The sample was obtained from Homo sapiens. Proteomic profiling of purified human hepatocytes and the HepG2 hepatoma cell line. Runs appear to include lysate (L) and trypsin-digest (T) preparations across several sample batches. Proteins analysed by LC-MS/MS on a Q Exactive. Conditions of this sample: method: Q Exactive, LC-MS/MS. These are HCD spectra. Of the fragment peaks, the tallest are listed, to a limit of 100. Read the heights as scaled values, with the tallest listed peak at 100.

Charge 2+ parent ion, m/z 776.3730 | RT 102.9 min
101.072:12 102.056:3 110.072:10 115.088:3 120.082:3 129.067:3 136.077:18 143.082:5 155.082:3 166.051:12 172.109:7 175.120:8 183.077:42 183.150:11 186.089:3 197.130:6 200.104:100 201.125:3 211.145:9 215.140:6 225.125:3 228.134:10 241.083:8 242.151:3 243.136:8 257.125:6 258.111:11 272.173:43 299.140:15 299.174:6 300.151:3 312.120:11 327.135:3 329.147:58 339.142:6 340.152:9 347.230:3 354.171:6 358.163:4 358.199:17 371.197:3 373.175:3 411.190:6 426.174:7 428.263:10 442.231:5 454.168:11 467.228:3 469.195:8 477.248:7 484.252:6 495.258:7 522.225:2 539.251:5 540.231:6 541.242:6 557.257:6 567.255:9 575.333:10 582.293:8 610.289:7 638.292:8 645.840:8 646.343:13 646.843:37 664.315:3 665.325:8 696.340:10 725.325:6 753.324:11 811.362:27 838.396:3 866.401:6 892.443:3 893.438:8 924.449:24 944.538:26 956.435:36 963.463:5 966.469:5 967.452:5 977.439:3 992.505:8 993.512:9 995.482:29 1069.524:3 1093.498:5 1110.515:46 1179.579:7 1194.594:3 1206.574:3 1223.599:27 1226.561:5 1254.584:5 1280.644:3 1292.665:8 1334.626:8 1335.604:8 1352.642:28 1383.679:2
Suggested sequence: AQELDALDNSHPIE
Confidence: 99%
Mods: none | Elemental formula: C65H102N18O26 | Theoretical neutral mass: 1550.7213 Da | Error: +6.6 ppm | Bonds covered: 10 of 13
Assigned peaks: y3 (358.199), y4 (495.258), y5 (582.293), y6 (696.340), y7 (811.362), y8 (924.449), y9 (995.482), y10 (1110.515), y11 (1223.599), y12 (1352.642), b2 (200.104), b3 (329.147), b4 (442.231), b5 (557.257), y2-H2O (243.136), y4-H2O (477.248), y11-NH3 (1206.574), y12-H2O (1334.626), y12-NH3 (1335.604), b2-NH3 (183.077), b3-NH3 (312.120), b5-H2O (539.251), b5-NH3 (540.231), b6-H2O (610.289), b8-H2O (838.396), a2 (172.109), internal PI-CO (183.150), internal PI (211.145), internal QE (258.111), internal NSH (339.142), internal ELD-H2O (340.152), internal ELD (358.163), internal QEL (371.197), internal DNSH (454.168), immonium Q (101.072), immonium E (102.056), immonium H (110.072)